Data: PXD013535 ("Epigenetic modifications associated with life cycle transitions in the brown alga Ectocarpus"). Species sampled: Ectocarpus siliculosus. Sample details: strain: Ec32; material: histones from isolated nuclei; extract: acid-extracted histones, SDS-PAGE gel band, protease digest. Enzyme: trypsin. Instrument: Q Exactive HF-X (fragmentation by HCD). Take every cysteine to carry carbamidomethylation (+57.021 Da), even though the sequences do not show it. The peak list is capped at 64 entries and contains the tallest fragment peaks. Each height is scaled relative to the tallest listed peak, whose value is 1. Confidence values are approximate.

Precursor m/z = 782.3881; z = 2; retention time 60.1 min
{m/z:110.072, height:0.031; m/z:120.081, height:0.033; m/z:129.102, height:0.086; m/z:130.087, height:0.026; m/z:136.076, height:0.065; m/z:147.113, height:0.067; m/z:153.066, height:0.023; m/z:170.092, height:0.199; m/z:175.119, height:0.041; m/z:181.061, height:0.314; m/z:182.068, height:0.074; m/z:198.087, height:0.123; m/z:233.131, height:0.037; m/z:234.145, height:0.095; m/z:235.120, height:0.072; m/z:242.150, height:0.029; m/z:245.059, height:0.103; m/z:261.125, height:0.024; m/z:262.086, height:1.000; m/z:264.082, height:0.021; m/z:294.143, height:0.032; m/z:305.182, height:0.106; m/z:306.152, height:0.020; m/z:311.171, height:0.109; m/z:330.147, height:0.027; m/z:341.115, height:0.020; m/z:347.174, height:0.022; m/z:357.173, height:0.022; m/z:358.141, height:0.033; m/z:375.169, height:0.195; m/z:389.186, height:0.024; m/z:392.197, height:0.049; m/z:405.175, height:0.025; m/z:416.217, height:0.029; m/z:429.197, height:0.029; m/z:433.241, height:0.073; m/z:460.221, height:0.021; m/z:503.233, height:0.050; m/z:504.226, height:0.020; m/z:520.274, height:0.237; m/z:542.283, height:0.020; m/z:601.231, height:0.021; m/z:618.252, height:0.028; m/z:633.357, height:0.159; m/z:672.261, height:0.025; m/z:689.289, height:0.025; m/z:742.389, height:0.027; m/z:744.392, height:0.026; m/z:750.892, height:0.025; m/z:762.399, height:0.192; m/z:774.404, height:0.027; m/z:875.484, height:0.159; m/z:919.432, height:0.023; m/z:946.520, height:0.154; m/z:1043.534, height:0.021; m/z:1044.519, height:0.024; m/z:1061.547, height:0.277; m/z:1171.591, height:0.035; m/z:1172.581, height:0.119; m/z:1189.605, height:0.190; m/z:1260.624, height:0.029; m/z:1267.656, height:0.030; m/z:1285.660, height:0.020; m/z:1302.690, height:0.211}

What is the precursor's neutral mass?
1562.762 Da, from (m/z − 1.00728) × 2.

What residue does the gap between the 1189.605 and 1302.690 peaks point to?
Difference 113.085, in line with leucine or isoleucine (L/I) (residue mass 113.084).

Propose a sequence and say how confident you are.
NM[+15.9949]LQDALELSQASK 99%

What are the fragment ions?
b(2) at 262.086, y(10) at 1061.547, y(5) at 520.274, y(12) at 1302.690, b(3) at 375.169, y(7) at 762.399, y(11) at 1189.605, y(6) at 633.357, y(8) at 875.484, y(9) at 946.520, b(2)-CH4SO at 198.087, y(11)-NH3 at 1172.581, b(3)-CH4SO at 311.171, y(3) at 305.182, b(2)-NH3 at 245.059, y(2) at 234.145, y(1)-H2O at 129.102, y(4) at 433.241, y(1) at 147.113, b(4) at 503.233, int. M[+15.9949]L-CO at 233.131, y(11)-H2O at 1171.591, b(3)-NH3 at 358.141, int. LQ at 242.150, y(4)-NH3 at 416.217, int. DALE at 429.197, b(5) at 618.252, y(7)-H2O at 744.392, y(1)-NH3 at 130.087, b(6)-NH3 at 672.261, b(6) at 689.289, int. M[+15.9949]LQ at 389.186, int. M[+15.9949]L at 261.125, a(3) at 347.174, y(10)-H2O at 1043.534, b(5)-NH3 at 601.231, y(12)-NH3 at 1285.660